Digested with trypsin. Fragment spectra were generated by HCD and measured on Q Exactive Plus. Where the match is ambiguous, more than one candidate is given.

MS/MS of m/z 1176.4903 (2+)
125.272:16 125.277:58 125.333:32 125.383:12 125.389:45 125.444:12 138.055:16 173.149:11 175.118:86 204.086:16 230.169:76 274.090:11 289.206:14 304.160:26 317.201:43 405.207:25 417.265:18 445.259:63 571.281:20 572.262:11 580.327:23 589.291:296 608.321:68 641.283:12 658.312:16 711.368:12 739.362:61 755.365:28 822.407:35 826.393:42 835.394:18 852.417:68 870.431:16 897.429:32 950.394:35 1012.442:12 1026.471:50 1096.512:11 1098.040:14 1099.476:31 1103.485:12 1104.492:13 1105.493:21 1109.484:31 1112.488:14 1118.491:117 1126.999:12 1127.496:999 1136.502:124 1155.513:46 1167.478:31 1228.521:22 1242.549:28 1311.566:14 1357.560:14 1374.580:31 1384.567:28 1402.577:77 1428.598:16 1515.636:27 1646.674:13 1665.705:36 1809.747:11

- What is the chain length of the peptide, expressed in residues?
  18 residues long.

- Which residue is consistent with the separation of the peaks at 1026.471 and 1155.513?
  Peak-to-peak difference 129.042; matches glutamate (E), residue mass 129.043.

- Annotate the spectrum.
  175.118 = y1, 304.160 = y2, 405.207 = y3, 589.291 = y5, 950.394 = y8, 317.201 = b1, 445.259 = b2, 608.321 = b3, 739.362 = b4, 826.393 = b5, 897.429 = b6, 1026.471 = b7, 1155.513 = b8, 1242.549 = b9, 1402.577 = b10, 571.281 = y5-H2O, 572.262 = y5-NH3, 658.312 = y6-H3PO4, 755.365 = y7-H3PO4, 852.417 = y8-H3PO4, 1012.442 = y9-H3PO4, 1099.476 = y10-H3PO4, 1228.521 = y11-H3PO4, 1357.560 = y12-H3PO4, 1428.598 = y13-H3PO4, 1515.636 = y14-H3PO4, 1646.674 = y15-H3PO4, 1809.747 = y16-H3PO4, 1384.567 = b10-H2O, 1665.705 = b13-H3PO4, 289.206 = a1, 417.265 = a2, 580.327 = a3, 711.368 = a4, 1374.580 = a10, 1127.496 = prec-H3PO4++, 1167.478 = prec-H2O++, 230.169 = intact tag

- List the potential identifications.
  [+229.1629]-SQYMSAEESC[+57.0215]PPS[+79.9663]PSTER
Estimated confidence: 0.99

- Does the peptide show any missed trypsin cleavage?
  There are none.

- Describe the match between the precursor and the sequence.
  The mass error is +0.5 ppm, as the calculated m/z is 1176.4898.